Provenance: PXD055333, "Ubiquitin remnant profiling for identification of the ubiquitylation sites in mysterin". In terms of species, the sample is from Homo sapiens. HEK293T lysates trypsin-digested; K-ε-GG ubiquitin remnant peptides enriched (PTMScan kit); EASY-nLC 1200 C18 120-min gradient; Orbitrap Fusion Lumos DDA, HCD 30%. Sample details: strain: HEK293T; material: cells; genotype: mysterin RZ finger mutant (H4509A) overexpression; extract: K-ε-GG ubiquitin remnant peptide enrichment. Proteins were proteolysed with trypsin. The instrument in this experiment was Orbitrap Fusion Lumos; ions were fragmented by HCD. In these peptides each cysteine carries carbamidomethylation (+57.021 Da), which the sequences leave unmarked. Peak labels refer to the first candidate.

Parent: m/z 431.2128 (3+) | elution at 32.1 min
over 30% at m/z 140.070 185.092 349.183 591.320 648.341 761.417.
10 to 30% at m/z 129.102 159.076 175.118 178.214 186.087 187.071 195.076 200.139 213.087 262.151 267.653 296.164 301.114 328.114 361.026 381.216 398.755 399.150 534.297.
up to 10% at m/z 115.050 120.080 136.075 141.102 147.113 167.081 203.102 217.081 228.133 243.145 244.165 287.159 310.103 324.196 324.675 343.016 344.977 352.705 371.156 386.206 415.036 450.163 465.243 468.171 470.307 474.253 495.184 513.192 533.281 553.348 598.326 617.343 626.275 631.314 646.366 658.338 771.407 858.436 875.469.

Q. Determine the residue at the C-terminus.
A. Arginine, written R.

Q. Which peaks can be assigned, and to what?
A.
y1 +R 175.118
y2 +S 262.151
y3 +S 349.183
y4 +K(+114.04) 591.320
y4^2 296.164
y5 +G 648.341
y5^2 324.675
y6^2 +L 381.216
y7 +N 875.469
y4-18^2 287.159
y5-17 631.314
y7-17 858.436
y8-17^2 465.243
b2-18 213.087
b3-18 328.114
b4-18 399.150
b5-18 513.192
b6-18 626.275
a2 203.102
int DA-28 159.076
int AN 186.087
int DA 187.071
int NL-28 200.139
int TD 217.081
int NL 228.133
int DAN 301.114

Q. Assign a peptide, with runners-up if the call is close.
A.
1. ETDANLGK(+114.04)SSR (prob. 0.99)